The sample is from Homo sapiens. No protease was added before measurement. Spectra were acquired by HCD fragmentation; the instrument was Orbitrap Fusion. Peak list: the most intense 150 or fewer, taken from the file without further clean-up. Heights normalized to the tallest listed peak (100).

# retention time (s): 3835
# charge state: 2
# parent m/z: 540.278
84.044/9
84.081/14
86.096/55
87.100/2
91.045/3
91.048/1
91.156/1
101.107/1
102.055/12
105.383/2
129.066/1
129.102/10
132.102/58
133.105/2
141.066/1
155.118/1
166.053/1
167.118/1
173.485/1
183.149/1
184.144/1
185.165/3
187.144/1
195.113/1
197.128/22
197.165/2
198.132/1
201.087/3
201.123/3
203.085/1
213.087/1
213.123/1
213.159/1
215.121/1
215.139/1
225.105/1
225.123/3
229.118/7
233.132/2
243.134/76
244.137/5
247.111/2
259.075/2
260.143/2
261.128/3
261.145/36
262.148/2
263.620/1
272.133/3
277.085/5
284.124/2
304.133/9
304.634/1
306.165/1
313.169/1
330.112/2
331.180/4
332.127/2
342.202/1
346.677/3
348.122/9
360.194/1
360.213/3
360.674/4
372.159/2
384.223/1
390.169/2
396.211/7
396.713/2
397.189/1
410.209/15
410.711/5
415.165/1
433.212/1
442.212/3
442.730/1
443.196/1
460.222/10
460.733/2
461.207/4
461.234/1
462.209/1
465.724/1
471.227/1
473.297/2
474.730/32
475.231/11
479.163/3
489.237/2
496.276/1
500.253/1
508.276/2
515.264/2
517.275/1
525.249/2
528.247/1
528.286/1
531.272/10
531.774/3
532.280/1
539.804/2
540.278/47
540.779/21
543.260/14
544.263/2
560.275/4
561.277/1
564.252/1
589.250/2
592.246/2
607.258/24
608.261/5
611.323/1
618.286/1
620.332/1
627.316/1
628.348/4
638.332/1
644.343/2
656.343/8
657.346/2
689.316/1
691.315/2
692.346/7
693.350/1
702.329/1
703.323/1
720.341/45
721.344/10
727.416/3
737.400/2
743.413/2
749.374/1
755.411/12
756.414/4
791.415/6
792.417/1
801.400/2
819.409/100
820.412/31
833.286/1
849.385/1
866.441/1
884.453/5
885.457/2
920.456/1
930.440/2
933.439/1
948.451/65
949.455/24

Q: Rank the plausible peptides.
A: KMAEM(ox)LVEL
How sure: confident, 99%
Not ruled out: -

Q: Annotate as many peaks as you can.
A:
84.044: E-H2O immonium
84.081: K-NH3 immonium
86.096: L/I immonium
87.100: L/I immonium isotope
101.107: a1
102.055: E immonium
132.102: y1
133.105: y1 isotope
185.165: LV-CO internal
201.087: AE internal
201.123: VE-CO internal
203.085: MA internal
213.159: LV internal
229.118: VE internal
233.132: M(ox)L-CO internal
243.134: y2-H2O
244.137: y2-H2O isotope
259.075: EM(ox)-H2O internal
260.143: b2
261.128: M(ox)L internal
261.145: y2
262.148: y2 isotope
277.085: EM(ox) internal
304.133: b5++
304.634: b5++ isotope
313.169: b3-H2O
330.112: AEM(ox)-H2O internal
331.180: b3
332.127: MAE internal
342.202: y3-H2O
348.122: AEM(ox) internal
360.194: M(ox)LV internal
360.213: y3
360.674: b6++
372.159: EM(ox)L-H2O internal
390.169: EM(ox)L internal
410.209: b7++
410.711: b7++ isotope
442.212: b4-H2O
443.196: b4-NH3
460.222: b4
461.207: AEM(ox)L internal
462.209: AEM(ox)L internal isotope
465.724: b8-H2O++
473.297: y4
474.730: b8++
475.231: b8++ isotope
479.163: MAEM(ox) internal
489.237: EM(ox)LV internal
508.276: prec-CH4SO++
531.272: prec-H2O++
531.774: prec-H2O++ isotope
532.280: prec-H2O++ 2nd isotope
540.278: prec++
540.779: prec++ isotope
543.260: b5-CH4SO
544.263: b5-CH4SO isotope
589.250: b5-H2O
607.258: b5
608.261: b5 isotope
620.332: y5
656.343: b6-CH4SO
657.346: b6-CH4SO isotope
692.346: a6
693.350: a6 isotope
702.329: b6-H2O
720.341: b6
721.344: b6 isotope
749.374: y6
755.411: b7-CH4SO
756.414: y7-CH4SO
791.415: a7
792.417: a7 isotope
801.400: b7-H2O
819.409: b7
820.412: b7 isotope
884.453: b8-CH4SO
885.457: b8-CH4SO isotope
920.456: a8
930.440: b8-H2O
933.439: y8-H2O
948.451: b8
949.455: b8 isotope

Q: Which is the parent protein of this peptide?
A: MORF4 family-associated protein 1-like 1 (MRFAP1L1, Q96HT8), residues 109 to 117 (shared; other genes: 1).

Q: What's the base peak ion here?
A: The peak at m/z 819.409 is b7: the first 7 residues (KMAEMLV), charge 1+.

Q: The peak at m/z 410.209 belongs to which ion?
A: mz=410.209; ion=b7++; description=the first 7 residues (KMAEMLV), charge 2+

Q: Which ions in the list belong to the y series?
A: y1, y2, y3, y4, y5 and y6.